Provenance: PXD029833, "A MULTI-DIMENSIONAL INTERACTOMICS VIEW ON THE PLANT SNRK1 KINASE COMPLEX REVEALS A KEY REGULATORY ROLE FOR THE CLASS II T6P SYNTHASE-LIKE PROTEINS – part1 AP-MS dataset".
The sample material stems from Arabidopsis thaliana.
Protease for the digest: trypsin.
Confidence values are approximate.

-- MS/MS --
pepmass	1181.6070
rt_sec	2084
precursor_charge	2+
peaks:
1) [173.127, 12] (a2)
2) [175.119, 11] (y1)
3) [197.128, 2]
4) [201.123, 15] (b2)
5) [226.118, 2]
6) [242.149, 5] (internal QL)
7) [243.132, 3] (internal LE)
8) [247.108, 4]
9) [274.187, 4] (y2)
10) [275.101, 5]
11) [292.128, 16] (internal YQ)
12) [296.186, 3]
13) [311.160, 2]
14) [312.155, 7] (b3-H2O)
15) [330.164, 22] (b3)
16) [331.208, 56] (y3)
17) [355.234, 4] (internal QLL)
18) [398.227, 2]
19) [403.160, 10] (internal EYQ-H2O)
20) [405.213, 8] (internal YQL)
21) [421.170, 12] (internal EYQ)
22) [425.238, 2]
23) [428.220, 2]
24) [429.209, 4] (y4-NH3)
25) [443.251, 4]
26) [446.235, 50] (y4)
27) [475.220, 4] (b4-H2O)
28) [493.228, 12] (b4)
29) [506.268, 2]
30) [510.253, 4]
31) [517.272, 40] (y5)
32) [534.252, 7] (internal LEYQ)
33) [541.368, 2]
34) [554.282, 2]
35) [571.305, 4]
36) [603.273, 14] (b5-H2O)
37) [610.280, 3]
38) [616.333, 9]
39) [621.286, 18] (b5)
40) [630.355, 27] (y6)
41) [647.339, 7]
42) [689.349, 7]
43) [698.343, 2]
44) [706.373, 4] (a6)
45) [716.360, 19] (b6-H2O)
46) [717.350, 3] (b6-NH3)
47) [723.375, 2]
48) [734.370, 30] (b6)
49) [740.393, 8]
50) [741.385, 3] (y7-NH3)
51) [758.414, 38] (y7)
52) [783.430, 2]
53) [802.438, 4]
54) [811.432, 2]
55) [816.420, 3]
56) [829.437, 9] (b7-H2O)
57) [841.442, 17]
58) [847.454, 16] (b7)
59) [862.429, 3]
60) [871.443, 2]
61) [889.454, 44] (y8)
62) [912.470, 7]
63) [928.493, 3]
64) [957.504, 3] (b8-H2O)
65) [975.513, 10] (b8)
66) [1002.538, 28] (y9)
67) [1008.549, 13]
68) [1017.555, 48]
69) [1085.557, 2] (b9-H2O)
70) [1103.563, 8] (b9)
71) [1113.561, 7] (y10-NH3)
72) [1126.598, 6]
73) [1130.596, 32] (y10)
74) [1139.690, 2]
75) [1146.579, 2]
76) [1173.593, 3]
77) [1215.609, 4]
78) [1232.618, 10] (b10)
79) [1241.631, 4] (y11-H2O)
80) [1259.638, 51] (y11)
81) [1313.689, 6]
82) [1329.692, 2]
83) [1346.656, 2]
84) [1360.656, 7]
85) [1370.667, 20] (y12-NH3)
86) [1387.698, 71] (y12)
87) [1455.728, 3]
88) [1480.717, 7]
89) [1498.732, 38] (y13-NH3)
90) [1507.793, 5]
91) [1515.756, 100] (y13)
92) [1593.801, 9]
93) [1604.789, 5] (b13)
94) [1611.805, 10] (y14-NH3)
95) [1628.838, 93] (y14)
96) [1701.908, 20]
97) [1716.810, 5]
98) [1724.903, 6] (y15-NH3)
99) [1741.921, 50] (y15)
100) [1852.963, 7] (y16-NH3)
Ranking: {"SLEYQLLQQEQLMQLAN(deam)GVR": "high, 99%"}
Mods: deamidation on N17 | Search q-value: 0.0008